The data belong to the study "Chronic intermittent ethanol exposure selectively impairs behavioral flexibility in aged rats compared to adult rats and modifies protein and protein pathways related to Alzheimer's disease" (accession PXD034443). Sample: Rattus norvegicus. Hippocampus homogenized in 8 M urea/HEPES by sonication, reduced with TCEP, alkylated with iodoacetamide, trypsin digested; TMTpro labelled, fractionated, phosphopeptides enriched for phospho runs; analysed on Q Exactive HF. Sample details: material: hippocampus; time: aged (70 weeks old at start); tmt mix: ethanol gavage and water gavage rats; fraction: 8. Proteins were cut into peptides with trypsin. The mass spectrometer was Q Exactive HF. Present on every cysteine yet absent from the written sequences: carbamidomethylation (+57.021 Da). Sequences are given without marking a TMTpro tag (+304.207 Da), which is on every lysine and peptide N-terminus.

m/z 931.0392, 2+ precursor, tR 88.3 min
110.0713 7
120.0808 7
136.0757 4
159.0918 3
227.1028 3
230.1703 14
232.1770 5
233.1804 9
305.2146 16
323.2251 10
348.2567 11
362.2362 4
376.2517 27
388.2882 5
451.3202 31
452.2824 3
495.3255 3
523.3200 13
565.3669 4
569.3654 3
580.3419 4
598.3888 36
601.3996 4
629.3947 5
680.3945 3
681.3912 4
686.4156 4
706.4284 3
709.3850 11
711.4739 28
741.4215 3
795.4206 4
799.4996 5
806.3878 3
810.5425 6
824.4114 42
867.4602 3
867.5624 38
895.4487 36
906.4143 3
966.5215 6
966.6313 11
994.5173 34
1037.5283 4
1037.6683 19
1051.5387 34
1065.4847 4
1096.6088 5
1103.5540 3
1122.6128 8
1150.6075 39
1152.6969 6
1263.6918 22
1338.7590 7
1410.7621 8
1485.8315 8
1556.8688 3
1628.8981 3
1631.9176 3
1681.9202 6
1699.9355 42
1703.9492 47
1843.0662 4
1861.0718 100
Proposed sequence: AFGEDAVGVIFK
Confidence: 99%
Mods: only the fixed ones | Formula: C75[13C]14H139N15[15N]4O23 | Precursor mass error: -0.2 ppm | Matched intensity: 72% | Cleavages seen: 11 of 11 | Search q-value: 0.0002 | Species: Rattus norvegicus | Precursor neutral mass: 1860.064 Da | Residues whose order the peaks leave open: none
Ions assigned: 120.08: immonium F, 305.21: intact tag, 348.26: a1, 376.25: b1, 451.32: y1, 495.33: a2, 523.32: b2, 580.34: b3, 598.39: y2, 681.39: a4, 709.39: b4, 711.47: y3, 810.54: y4, 824.41: b5, 867.56: y5, 895.45: b6, 966.52: a7, 966.63: y6, 994.52: b7, 1037.67: y7, 1051.54: b8, 1122.61: a9, 1150.61: b9, 1152.70: y8, 1263.69: b10, 1338.76: y10, 1410.76: b11, 1485.83: y11, 1861.07: parent